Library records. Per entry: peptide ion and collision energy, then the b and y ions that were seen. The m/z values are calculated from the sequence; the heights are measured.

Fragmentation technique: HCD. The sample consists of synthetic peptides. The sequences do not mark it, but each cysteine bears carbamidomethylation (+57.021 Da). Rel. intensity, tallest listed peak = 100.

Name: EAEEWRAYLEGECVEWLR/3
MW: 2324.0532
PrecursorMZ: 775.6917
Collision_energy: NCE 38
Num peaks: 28
175.119 74 y1+
201.087 21 b2+
288.203 27 y2+
330.130 8 b3+
431.716 2 y6++
459.172 2 b4+
474.282 83 y3+
603.325 100 y4+
702.393 61 y5+
801.353 11 b6+
840.912 11 y13++
862.424 82 y6+
872.390 14 b7+
933.951 27 y14++
991.467 23 y7+
998.473 13 y15++
1035.453 21 b8+
1048.488 86 y8+
1062.994 22 y16++
1098.513 5 y17++
1148.537 11 b9+
1177.531 40 y9+
1277.580 7 b10+
1290.615 11 y10+
1334.601 6 b11+
1453.678 4 y11+
1463.644 4 b12+
1524.715 5 y12+

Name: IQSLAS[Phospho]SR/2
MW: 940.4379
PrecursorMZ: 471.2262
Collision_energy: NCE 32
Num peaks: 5
175.119 50 y1+
242.150 100 b2+
329.182 28 b3+
500.186 18 y4+
700.303 96 y6+

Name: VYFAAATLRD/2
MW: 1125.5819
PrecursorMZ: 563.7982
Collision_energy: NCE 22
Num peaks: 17
263.139 60 b2+
290.146 5 y2+
403.230 6 y3+
410.207 23 b3+
432.732 22 y8++
481.245 13 b4+
497.279 11 b9++
504.278 17 y4+
514.264 6 y9++
552.282 11 b5+
575.315 32 y5+
623.319 7 b6+
646.352 43 y6+
717.389 46 y7+
724.366 2 b7+
864.457 100 y8+
1027.521 8 y9+

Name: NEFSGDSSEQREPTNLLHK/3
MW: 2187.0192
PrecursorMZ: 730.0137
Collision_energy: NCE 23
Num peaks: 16
147.113 1 y1+
244.093 37 b2+
391.161 17 b3+
478.193 7 b4+
618.346 3 y10++
683.779 1 b12++
726.384 1 y12++
769.900 7 y13++
822.483 1 y7+
827.413 5 y14++
855.924 29 y15++
899.440 63 y16++
952.935 1 b17++
972.974 100 y17++
1021.464 1 b18++
1037.495 1 y18++

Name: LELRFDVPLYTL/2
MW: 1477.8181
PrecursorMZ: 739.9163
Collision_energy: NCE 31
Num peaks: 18
132.102 12 y1+
233.150 75 y2+
243.134 8 b2+
396.213 12 y3+
437.245 6 b7++
485.771 40 b8++
512.319 3 b4+
542.313 7 b9++
606.350 19 y5+
623.845 6 b10++
674.369 10 b11++
774.414 57 b6+
873.483 91 b7+
970.536 4 b8+
1083.620 100 b9+
1236.699 2 y10+
1246.683 46 b10+
1347.731 3 b11+

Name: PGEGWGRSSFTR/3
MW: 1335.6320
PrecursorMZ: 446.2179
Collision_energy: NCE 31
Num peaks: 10
155.081 6 b2+
175.119 5 y1+
284.124 2 b3+
405.714 2 y7++
498.754 2 y8++
510.267 2 y4+
527.265 21 y9++
591.786 16 y10++
597.299 4 y5+
620.297 100 y11++

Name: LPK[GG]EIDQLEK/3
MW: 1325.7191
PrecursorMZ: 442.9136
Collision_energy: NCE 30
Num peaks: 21
147.113 38 y1+
211.144 9 b2+
259.153 4 y4++
276.155 30 y2+
291.666 4 b4++
316.666 2 y5++
389.239 41 y3+
405.721 5 b6++
453.282 6 b3+
469.751 3 b7++
517.298 34 y4+
558.798 8 y8++
582.325 42 b4+
607.325 100 y9++
632.325 65 y5+
695.409 6 b5+
745.409 18 y6+
810.436 5 b6+
874.452 22 y7+
938.494 11 b7+
1116.589 2 y8+

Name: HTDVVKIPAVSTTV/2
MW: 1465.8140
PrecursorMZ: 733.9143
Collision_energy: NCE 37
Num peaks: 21
110.071 100 immonium H
118.086 6 y1+
219.134 44 y2+
239.114 58 b2+
320.182 3 y3+
354.141 27 b3+
397.232 3 b7++
445.758 3 b8++
453.209 55 b4+
458.279 3 y9++
481.277 6 b9++
506.282 7 y5+
507.813 8 y10++
530.811 5 b10++
552.278 72 b5+
674.372 15 y7+
675.375 3 b13++
680.373 26 b6+
793.457 22 b7+
961.547 5 b9+
1060.615 5 b10+

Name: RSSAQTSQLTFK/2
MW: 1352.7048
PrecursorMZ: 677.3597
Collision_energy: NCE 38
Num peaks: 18
147.113 69 y1+
294.181 60 y2+
316.162 16 b6++
331.172 4 b3+
359.678 9 b7++
395.229 32 y3+
402.210 14 b4+
423.707 4 b8++
480.249 5 b9++
508.313 10 y4+
530.268 47 b5+
530.773 6 b10++
631.316 26 b6+
718.348 39 b7+
846.406 100 b8+
959.490 35 b9+
1060.538 28 b10+
1207.607 9 b11+

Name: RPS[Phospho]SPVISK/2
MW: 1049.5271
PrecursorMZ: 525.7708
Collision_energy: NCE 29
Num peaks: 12
147.113 30 y1+
234.145 100 y2+
254.161 98 b2+
303.126 3 b5++
347.229 26 y3+
508.192 8 b4+
543.350 8 y5+
630.382 18 y6+
704.313 59 b6+
797.380 27 y7+
817.397 48 b7+
904.429 4 b8+

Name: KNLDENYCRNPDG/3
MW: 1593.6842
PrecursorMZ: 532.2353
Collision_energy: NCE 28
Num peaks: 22
191.066 3 y2+
243.145 3 b2+
288.119 46 y3+
300.653 3 b5++
356.229 9 b3+
357.674 6 b6++
359.650 5 y6++
402.162 3 y4+
439.206 13 b7++
441.182 15 y7++
471.256 19 b4+
498.204 1 y8++
558.263 19 y5+
597.272 12 b9++
600.299 19 b5+
654.294 100 b10++
702.820 2 b11++
714.342 41 b6+
718.294 37 y6+
760.333 11 b12++
877.405 6 b7+
881.357 6 y7+

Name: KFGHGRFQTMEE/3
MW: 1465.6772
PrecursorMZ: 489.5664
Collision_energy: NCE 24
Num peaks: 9
148.060 38 y1+
277.103 7 y2+
408.144 1 y3+
470.251 1 b4+
479.754 7 b8++
530.278 28 b9++
595.798 70 b10++
660.319 100 b11++
669.798 2 y11++